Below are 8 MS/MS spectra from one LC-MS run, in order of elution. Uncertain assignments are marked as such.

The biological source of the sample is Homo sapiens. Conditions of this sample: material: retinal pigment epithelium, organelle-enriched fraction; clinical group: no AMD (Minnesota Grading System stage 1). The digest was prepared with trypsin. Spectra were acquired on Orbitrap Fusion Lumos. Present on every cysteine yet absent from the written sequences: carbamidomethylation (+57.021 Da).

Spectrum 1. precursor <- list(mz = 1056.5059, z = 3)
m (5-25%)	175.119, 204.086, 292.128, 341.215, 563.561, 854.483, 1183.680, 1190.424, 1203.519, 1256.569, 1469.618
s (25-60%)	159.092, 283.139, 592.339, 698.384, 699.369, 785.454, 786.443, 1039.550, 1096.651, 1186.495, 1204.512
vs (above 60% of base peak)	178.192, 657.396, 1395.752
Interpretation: QYVETHGEVCPANWTPDSPTIKPSPAASK (prob. 60%); else none of these (prob. 40%)
Assigned peaks:
- 1395.75: y14
- 698.38: y14++
- 159.09: imm W
- 1186.50: b10-NH3
- 592.34: y12++
- 283.14: int(PAN)
- 1204.51: b10 isotope
- 785.45: y8
- 1096.65: y11
- 1183.68: y12
- 1203.52: b10
- 292.13: b2

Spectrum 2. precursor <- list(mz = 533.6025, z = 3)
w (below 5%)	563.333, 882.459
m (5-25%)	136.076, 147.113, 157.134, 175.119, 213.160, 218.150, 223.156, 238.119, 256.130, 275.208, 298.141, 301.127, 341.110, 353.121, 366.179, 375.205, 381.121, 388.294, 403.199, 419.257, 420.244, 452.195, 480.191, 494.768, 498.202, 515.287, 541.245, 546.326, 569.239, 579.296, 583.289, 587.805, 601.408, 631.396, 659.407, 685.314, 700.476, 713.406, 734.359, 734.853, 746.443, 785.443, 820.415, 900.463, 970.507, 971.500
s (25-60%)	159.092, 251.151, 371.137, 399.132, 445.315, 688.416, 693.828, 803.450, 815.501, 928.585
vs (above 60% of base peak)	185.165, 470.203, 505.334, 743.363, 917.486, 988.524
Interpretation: IVD(-h2o)DWANDGWGLKK (prob. 45%); else IVDD(-h2o)WANDGWGLKK (prob. 45%)
The doubt is over which residue is modified.
Assigned peaks, taking the likeliest candidate:
- 185.17: a2
- 988.52: y9
- 917.49: y8
- 743.36: y13++
- 693.83: y12++
- 688.42: y6
- 803.45: y7
- 445.32: y4
- 399.13: int(D(-h2o)DW)
- 159.09: imm W
- 971.50: y9-NH3
- 900.46: y8-NH3
- 147.11: y1
- 275.21: y2
- 213.16: b2
- 734.85: y13-NH3++
- 587.81: y10++
- 631.40: y5
- 498.20: int(VD(-h2o)DW)
- 494.77: y9++
- 685.31: y12-NH3++
- 970.51: y9-H2O
- 579.30: y10-NH3++
- 388.29: y3
- 734.36: y13-H2O++

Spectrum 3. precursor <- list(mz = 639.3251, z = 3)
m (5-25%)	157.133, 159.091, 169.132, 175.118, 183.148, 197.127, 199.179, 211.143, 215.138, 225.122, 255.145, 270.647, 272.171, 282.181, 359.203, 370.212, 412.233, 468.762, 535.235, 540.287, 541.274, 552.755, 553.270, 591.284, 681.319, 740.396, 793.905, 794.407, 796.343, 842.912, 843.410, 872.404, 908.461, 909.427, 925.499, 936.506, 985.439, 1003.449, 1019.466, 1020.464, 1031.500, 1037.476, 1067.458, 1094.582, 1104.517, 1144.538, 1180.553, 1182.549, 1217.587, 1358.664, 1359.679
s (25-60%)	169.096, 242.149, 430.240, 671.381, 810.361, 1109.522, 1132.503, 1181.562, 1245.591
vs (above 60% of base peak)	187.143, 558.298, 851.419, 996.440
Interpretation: TLDSWRD(-h2o)EFLIQASPR (prob. 60%); else TLDS(-h2o)WRDEFLIQASPR (prob. 15%); else TLDSWRDE(-h2o)FLIQASPR (prob. 10%); else none of these (prob. 15%)
The doubt is over which residue is modified.
Assigned peaks, taking the likeliest candidate:
- 187.14: a2
- 851.42: y14++
- 558.30: y5
- 1245.59: b10
- 1132.50: b9
- 242.15: int(IQ)
- 430.24: y4
- 671.38: y6
- 541.27: y5-NH3
- 794.41: y13++ isotope
- 175.12: y1
- 793.91: y13++
- 1217.59: a10
- 272.17: y2
- 215.14: b2
- 359.20: y3
- 985.44: b8
- 540.29: y5-H2O
- 270.65: y5-H2O++
- 255.15: y2-NH3
- 843.41: y14-NH3++ isotope
- 197.13: b2-H2O
- 1358.66: b11
- 842.91: y14-NH3++
- 159.09: imm W
- 412.23: y4-H2O

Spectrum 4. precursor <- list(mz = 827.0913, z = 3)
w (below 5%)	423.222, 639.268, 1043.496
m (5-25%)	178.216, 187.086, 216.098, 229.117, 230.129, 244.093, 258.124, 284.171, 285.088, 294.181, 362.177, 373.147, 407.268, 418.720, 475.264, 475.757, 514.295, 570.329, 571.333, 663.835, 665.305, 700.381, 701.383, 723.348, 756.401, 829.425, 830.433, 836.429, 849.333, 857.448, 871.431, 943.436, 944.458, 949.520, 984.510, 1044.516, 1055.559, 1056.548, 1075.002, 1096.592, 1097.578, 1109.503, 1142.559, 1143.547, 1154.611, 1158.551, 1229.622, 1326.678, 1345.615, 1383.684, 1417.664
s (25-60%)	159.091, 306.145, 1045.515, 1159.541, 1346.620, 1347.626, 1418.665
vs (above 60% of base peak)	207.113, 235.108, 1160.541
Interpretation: PPEVYHLLFGPSSALDSQSGLHK (prob. 99%)
Monoisotopic mass: 2478.2543 Da
Explained intensity: 21%
Bond coverage: 13 of 22
Assigned peaks:
- 306.15: b3-H2O
- 723.35: b6
- 871.43: y8
- 362.18: b6++
- 1142.56: y11
- 984.51: y9
- 418.72: b7++
- 756.40: y7
- 949.52: b8
- 1055.56: y10
- 1383.68: y14
- 1096.59: b9
- 475.26: b8++
- 1326.68: y13
- 663.84: y13++
- 1229.62: y12
- 836.43: b7
- 1158.55: b22-NH3++
- 284.17: y2
- 423.22: b4

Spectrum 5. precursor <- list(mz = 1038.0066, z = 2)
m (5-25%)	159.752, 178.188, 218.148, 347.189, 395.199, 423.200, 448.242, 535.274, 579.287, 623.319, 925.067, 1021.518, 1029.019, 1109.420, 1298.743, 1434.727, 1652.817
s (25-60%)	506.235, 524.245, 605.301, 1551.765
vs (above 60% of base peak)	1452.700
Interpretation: N(deam)GLHTVPTEMQFLASTEAK (prob. 85%); else none of these (prob. 15%)
Monoisotopic mass: 2074.0041 Da
Explained intensity: 73%
Bond coverage: 7 of 18
Assigned peaks:
- 1452.70: y13
- 605.30: b6-H2O
- 506.24: b5-H2O
- 1551.77: y14
- 524.25: b5
- 423.20: b4
- 623.32: b6
- 1029.02: parent-H2O++
- 1652.82: y15
- 535.27: y5
- 448.24: y4
- 218.15: y2
- 347.19: y3

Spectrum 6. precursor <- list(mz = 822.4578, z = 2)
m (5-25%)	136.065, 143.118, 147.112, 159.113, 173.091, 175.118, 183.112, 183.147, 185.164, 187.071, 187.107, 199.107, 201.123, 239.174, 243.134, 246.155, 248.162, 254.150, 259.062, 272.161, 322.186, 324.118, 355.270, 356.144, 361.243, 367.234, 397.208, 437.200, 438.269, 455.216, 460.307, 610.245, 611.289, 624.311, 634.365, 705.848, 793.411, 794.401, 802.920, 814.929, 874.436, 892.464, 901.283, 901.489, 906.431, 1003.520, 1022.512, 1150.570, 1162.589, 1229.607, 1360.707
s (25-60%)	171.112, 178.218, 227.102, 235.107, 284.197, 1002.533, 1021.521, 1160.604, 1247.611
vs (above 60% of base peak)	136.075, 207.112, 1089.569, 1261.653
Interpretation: VALVTASTD(-h2o)GIGFAIAR (prob. 85%); else none of these (prob. 15%)
Monoisotopic mass: 1642.9043 Da
Explained intensity: 33%
Bond coverage: 10 of 16
Assigned peaks:
- 1261.65: y13
- 1089.57: y11
- 1160.60: y12
- 284.20: b3
- 1002.53: y10
- 171.11: b2
- 175.12: y1
- 1360.71: y14
- 901.49: y9
- 634.37: y6
- 272.16: int(VTA)
- 254.15: int(VTA-H2O)
- 246.16: y2
- 143.12: a2

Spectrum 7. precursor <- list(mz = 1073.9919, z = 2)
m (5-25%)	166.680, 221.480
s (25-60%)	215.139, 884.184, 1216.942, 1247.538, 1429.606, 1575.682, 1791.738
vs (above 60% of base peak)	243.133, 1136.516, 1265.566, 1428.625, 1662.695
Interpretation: IEIESFYEGED(-h2o)FSETLTR (prob. 15%); else IEIESFYEGEDFSET(-h2o)LTR (prob. 5%); else IEIESFYEGEDFSETLT(-h2o)R (prob. 5%); else none of these (prob. 75%)
The doubt is over which residue is modified.
Assigned peaks, taking the likeliest candidate:
- 1136.52: y10
- 1428.63: y12
- 243.13: b2
- 1265.57: y11
- 1791.74: y15
- 1575.68: y13
- 215.14: a2
- 1247.54: y11-H2O

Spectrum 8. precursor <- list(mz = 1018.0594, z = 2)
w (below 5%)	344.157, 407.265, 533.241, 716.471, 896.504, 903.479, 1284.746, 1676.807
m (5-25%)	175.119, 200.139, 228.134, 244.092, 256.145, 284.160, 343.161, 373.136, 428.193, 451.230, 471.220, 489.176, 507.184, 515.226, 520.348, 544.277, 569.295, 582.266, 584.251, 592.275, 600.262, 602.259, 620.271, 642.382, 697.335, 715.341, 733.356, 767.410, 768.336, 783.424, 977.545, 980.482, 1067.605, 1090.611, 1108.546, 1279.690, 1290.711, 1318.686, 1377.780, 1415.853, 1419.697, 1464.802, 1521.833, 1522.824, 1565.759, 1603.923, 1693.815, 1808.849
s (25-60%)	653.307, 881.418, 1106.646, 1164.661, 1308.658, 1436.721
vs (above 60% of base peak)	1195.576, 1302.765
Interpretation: ISSGSGMLPVPLLTIYSATK (prob. 90%)
Monoisotopic mass: 2034.1071 Da
Explained intensity: 27%
Bond coverage: 7 of 19
Assigned peaks:
- 1302.77: y12
- 1106.65: y10
- 1415.85: y13
- 602.26: b7-H2O
- 620.27: b7
- 783.42: y7
- 569.30: y5
- 471.22: b6-H2O
- 520.35: int(PVPLL)
- 715.34: b8-H2O
- 1603.92: y15
- 592.28: a7
- 733.36: b8
- 407.27: int(LPVP)
- 896.50: y8
- 1284.75: y12-H2O